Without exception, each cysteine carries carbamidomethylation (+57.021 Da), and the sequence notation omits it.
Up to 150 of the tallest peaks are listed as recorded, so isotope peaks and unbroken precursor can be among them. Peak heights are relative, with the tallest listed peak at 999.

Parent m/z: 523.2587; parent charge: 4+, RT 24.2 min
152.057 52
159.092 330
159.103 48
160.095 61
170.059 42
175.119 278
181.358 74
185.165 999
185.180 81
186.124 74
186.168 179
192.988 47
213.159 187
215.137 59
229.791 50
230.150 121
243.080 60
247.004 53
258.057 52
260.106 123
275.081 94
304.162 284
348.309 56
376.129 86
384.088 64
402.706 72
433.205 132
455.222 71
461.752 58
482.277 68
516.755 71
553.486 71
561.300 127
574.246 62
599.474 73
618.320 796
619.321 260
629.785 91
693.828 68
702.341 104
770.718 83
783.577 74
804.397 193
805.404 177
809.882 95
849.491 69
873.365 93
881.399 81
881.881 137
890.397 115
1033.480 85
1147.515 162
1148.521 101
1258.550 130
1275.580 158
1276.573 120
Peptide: VIVCNTKQDNNWGKEER
Confidence: very strong, 99%
Not ruled out: nothing close
Formula: C87H140N28O30S
Theoretical neutral mass: 2089.0011 Da
Mass error: +2.2 ppm
Matched intensity: 76%
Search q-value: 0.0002
Order not shown by the fragments: V1-I2, V3-C4, N5-T6
Matched peaks: 159.092 = imm(W); 160.095 = imm(W) 13C; 175.119 = y1; 185.165 = a2; 186.124 = GK internal; 186.168 = a2 13C; 213.159 = b2; 230.150 = TK internal; 260.106 = VC internal; 275.081 = CN internal; 304.162 = y2; 376.129 = CNT internal; 402.706 = y6^2; 433.205 = y3; 516.755 = y8^2; 561.300 = y4; 618.320 = y5; 619.321 = y5 13C; 629.785 = y10-NH3^2; 693.828 = y11-NH3^2; 702.341 = y11^2; 804.397 = y6; 805.404 = y6 13C; 809.882 = y13^2; 881.399 = y14-NH3^2; 1147.515 = y9; 1148.521 = y9 13C; 1258.550 = y10-NH3; 1275.580 = y10; 1276.573 = y10 13C

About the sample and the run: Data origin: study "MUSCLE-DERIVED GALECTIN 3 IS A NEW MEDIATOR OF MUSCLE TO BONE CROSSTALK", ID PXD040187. The sample under study is from Mus musculus. Proteins were proteolysed with trypsin. Note that the instrument was Q Exactive.